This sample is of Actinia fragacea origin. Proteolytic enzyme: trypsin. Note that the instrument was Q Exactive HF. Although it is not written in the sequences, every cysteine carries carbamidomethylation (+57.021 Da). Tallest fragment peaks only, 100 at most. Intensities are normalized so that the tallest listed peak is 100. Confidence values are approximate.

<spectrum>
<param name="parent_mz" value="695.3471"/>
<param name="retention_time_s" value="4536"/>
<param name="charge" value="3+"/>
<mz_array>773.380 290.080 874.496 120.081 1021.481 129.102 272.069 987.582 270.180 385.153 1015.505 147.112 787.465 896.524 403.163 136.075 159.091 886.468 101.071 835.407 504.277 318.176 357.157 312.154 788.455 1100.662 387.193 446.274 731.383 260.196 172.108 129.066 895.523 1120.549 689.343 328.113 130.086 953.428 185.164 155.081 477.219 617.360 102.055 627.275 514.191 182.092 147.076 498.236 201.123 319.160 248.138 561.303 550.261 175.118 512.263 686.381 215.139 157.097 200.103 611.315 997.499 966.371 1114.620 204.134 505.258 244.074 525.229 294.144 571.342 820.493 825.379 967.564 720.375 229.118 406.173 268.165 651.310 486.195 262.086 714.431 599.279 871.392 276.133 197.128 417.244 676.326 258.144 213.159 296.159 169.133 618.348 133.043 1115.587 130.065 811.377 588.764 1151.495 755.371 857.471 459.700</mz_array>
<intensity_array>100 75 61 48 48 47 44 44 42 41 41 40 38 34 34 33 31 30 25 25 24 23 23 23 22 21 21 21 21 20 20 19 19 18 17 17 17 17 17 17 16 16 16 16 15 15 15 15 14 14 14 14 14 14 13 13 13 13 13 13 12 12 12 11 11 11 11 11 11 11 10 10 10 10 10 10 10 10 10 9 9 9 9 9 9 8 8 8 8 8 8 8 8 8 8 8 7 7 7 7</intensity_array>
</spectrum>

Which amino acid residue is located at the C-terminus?
K = lysine.

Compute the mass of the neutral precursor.
2083.019 Da, found by subtracting 1.00728 from the m/z and multiplying the difference by 3.

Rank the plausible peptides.
QAIDDKGNQVELPDDWLK - 99%

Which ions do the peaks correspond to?
773.380 = y6, 129.102 = y1-H2O, 1015.505 = y8, 147.112 = y1, 159.091 = immonium W, 886.468 = y7, 101.071 = a1, 387.193 = y6++, 446.274 = y3, 260.196 = y2, 172.108 = a2, 689.343 = precursor-H2O+++, 328.113 = int(PDD), 130.086 = y1-NH3, 953.428 = b9-NH3, 477.219 = b9-NH3++, 102.055 = immonium E, 627.275 = int(PDDWL), 514.191 = int(PDDW), 182.092 = b2-H2O, 561.303 = y4, 200.103 = b2, 997.499 = y8-H2O, 525.229 = b5-H2O, 825.379 = b8-NH3, 676.326 = y5, 296.159 = b3-NH3, 811.377 = b15-NH3++, 755.371 = y6-H2O
Probably mixed in: ECILSGLLSVNGK [z=2] - 204.134 = y2, 290.080 = b2, 318.176 = y3, 403.163 = b3, 417.244 = y4, 504.277 = y5, 617.360 = y6, 787.465 = y8, 874.496 = y9, 987.582 = y10, 1100.662 = y11